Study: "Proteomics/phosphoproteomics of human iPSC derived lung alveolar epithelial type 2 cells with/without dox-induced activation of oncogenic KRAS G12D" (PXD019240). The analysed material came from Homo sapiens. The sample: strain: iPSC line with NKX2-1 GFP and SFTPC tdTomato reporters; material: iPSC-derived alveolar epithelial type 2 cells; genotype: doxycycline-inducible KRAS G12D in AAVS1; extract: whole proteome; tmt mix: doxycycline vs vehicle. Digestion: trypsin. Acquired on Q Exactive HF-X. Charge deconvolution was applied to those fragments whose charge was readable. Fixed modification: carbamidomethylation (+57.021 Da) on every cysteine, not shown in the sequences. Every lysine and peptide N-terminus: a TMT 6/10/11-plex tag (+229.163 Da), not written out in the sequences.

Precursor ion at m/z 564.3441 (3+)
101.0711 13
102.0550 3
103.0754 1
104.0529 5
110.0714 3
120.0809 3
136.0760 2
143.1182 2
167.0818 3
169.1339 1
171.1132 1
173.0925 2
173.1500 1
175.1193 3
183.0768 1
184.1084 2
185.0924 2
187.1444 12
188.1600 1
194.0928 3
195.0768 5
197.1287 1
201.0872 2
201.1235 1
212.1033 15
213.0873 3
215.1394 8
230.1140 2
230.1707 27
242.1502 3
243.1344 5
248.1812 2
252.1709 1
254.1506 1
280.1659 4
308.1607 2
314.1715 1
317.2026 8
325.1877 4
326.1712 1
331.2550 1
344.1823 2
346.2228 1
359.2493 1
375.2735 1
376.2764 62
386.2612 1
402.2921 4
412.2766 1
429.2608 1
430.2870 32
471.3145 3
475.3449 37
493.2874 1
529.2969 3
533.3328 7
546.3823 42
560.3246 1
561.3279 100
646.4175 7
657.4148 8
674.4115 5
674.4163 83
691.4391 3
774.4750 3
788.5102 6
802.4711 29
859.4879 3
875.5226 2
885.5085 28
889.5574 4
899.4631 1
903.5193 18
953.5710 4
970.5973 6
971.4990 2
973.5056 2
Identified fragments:
| m/z | ion |
|---|---|
| 376.2764 | y1+ +K |
| 475.3449 | y2+ +V |
| 546.3823 | y3+ +A |
| 788.5102 | y5+ +LE |
| 889.5574 | y6+ +T |
| 317.2026 | b1+ +S |
| 430.2870 | b2+ +L |
| 561.3279 | b3+ +M |
| 674.4115 | b4+ +I |
| 802.4711 | b5+ +Q |
| 903.5193 | b6+ +T |
| 359.2493 | y1-NH3+ |
| 657.4148 | y4-H2O+ |
| 412.2766 | b2-H2O+ |
| 885.5085 | b6-H2O+ |
| 402.2921 | a2+ |
| 533.3328 | a3+ |
| 646.4175 | a4+ |
| 774.4750 | a5+ |
| 875.5226 | a6+ |
| 143.1182 | internal AV-CO |
| 171.1132 | internal AV |
| 173.0925 | internal EA-CO |
| 183.0768 | internal EA-H2O |
| 187.1444 | internal TL-CO |
| 197.1287 | internal TL-H2O |
| 201.0872 | internal EA |
| 212.1033 | internal QT-H2O |
| 215.1394 | internal TL |
| 230.1140 | internal QT |
| 242.1502 | internal IQ |
| 243.1344 | internal LE |
| 314.1715 | internal LEA |
| 326.1712 | internal TLE-H2O |
| 344.1823 | internal TLE |
| 101.0711 | imm Q |
| 102.0550 | imm E |
| 104.0529 | imm M |
| 230.1707 | tag ion |
ID: SLMIQTLEAVK
Confidence: very strong
Modifications: only the fixed ones | Formula: C70[13C]8H137N15[15N]2O21S | Calculated monoisotopic mass: 1690.0105 Da | Explained intensity: 76% | Protein: Small ribosomal subunit protein uS7m (MRPS7, Q9Y2R9) | Measured neutral mass: 1690.010 Da